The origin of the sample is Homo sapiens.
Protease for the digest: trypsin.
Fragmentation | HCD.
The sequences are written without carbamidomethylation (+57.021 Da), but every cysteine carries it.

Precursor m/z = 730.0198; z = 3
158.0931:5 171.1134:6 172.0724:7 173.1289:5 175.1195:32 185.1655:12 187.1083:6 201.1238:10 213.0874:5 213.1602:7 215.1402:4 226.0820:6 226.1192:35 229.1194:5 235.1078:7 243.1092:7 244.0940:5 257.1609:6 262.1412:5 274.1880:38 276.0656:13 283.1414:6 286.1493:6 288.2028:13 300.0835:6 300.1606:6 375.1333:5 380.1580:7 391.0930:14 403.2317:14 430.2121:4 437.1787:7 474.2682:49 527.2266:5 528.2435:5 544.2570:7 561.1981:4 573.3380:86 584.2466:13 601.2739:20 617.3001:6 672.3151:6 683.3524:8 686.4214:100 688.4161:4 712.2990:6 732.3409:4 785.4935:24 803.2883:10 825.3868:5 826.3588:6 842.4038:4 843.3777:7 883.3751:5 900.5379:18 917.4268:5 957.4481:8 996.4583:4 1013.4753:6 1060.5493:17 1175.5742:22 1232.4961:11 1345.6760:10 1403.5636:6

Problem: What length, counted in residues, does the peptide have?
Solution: A total of 20 residues.

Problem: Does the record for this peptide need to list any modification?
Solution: Modifications to report: none.

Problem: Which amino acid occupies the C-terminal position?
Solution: R, arginine.

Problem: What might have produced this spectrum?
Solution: GNPQGFNQGLDCDVIVAEVR
Confidence in the match: very high

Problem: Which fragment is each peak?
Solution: 686.4214 -> y6, 573.3380 -> y5, 474.2682 -> y4, 274.1880 -> y2, 226.1192 -> internal-PQ, 175.1195 -> y1, 785.4935 -> y7, 1175.5742 -> y10, 601.2739 -> b6, 1060.5493 -> y9, 403.2317 -> y3, 391.0930 -> internal-DCD, 584.2466 -> b6-NH3, 276.0656 -> internal-DC, 185.1655 -> internal-VI-CO, 1345.6760 -> y12, 201.1238 -> internal-LD-CO, 213.1602 -> internal-VI, 437.1787 -> b5-NH3, 243.1092 -> internal-NQ, 843.3777 -> b8, 172.0724 -> b2, 380.1580 -> b4-NH3, 544.2570 -> internal-PQGFN, 257.1609 -> y2-NH3, 283.1414 -> internal-PQG, 1403.5636 -> b13, 171.1134 -> internal-GL, 672.3151 -> internal-PQGFNQ, 1013.4753 -> b10, 158.0931 -> y1-NH3, 375.1333 -> internal-CDV, 883.3751 -> b9-NH3, 229.1194 -> internal-LD, 430.2121 -> internal-PQGF, 996.4583 -> b10-NH3

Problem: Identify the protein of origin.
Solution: N(6)-adenosine-methyltransferase catalytic subunit METTL3 (METTL3, Q86U44), residues 489 to 508.

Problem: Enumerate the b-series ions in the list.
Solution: b2, b6, b8, b10 and b13.